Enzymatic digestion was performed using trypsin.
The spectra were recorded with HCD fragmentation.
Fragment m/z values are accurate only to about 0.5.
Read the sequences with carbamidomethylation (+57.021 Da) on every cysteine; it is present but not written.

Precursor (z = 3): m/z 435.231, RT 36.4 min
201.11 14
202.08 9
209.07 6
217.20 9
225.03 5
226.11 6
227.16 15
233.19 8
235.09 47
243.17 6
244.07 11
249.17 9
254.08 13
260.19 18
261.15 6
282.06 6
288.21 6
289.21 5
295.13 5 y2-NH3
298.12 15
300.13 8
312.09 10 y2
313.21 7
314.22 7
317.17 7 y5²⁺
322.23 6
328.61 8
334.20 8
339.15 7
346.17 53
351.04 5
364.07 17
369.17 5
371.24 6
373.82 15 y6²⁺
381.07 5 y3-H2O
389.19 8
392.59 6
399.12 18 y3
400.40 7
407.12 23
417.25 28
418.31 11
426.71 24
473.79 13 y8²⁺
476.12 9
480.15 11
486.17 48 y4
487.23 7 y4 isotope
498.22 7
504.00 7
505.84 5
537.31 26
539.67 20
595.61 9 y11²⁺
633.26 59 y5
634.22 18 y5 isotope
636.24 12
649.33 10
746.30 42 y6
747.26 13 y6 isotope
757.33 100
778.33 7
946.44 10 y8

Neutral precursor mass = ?
Applying (m/z − 1.00728) × 3 yields 1302.671 Da.

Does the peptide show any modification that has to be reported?
Negative.

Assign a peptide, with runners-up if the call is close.
NSGVSILFSSHR
Posterior probability: 0.99

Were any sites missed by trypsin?
There are none.

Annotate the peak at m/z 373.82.
That's y6²⁺ at m/z 373.82, in other words the last 6 residues (LFSSHR), charge 2+.

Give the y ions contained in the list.
y2, y3, y4, y5, y6, y8 and y11.

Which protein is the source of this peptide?
Uncharacterized ABC transporter ATP-binding protein YhaQ (yhaQ, C0SPB4), residues 177 to 188.